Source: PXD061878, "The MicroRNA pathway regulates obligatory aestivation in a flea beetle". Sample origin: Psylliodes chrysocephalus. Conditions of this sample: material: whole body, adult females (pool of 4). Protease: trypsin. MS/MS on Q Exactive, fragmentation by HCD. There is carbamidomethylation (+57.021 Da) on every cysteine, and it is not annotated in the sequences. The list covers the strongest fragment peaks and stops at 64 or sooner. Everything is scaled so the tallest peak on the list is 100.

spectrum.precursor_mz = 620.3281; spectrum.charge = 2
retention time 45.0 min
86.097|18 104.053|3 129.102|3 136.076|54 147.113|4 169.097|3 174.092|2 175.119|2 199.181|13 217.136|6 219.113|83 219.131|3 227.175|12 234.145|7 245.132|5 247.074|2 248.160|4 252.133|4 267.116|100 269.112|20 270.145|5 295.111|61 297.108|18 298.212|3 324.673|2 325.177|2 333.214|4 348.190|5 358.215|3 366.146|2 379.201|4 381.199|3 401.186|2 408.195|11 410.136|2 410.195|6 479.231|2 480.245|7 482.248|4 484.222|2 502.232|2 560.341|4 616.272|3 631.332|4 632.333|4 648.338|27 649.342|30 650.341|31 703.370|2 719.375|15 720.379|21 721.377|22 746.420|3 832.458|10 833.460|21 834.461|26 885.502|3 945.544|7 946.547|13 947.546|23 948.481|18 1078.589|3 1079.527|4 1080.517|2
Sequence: YMILAPATMTK
ID confidence: very high
Monoisotopic mass: 1238.6403 Da; Protein's organism: Psylliodes chrysocephalus; Precursor neutral mass: 1238.642 Da
Fragment assignments:
86.097 → immonium L/I
104.053 → immonium M
129.102 → y1-H2O
136.076 → immonium Y
147.113 → y1
169.097 → internal-AP
199.181 → internal-IL-CO
217.136 → internal-MI-CO
227.175 → internal-IL
245.132 → internal-MI
248.160 → y2
252.133 → internal-PAT-H2O
267.116 → a2
270.145 → internal-PAT
295.111 → b2
298.212 → internal-ILA
324.673 → y6++
358.215 → internal-MIL
379.201 → y3
401.186 → internal-PATM
408.195 → b3
480.245 → y4
502.232 → internal-PATMT
648.338 → y6
719.375 → y7
832.458 → y8
945.544 → y9